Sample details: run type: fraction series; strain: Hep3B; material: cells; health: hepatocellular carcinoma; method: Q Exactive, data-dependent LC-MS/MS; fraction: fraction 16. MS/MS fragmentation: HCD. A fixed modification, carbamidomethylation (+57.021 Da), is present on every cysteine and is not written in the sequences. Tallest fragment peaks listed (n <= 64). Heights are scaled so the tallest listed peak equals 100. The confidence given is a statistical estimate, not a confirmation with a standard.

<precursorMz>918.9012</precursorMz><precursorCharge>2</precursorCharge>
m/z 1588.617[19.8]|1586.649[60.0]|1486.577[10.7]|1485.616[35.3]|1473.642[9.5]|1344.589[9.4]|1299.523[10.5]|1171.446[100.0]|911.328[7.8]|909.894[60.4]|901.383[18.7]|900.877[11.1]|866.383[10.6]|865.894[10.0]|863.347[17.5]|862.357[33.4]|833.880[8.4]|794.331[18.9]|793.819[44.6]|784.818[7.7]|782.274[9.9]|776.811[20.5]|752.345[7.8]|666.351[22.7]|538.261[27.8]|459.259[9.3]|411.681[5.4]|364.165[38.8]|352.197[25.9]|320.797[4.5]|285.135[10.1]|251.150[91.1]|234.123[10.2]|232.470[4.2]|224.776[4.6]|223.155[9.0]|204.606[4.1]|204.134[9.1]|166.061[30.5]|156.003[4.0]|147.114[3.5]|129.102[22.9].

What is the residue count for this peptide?
Number of residues: 15.

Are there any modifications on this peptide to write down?
No, none to report.

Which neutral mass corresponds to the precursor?
Take the m/z, subtract 1.00728, multiply what remains by 2, and you get 1835.788 Da.

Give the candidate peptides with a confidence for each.
IHTGEKPYECEECGK (firm, 99%)

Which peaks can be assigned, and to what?
y9 1171.446, b2 251.150, precursor-H2O^2 909.894, y13 1586.649, y13^2 793.819, y3 364.165, y12 1485.616, y14^2 862.357, b5 538.261, b3 352.197, y1-H2O 129.102, b6 666.351, y10 1299.523, y6 782.274, b12 1473.642, b11 1344.589, y2 204.134, a2 223.155, y7 911.328, y13-H2O^2 784.818, y1 147.114

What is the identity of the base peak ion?
The peak at m/z 1171.446 is y9: the last 9 residues (PYECEECGK), charge 1+.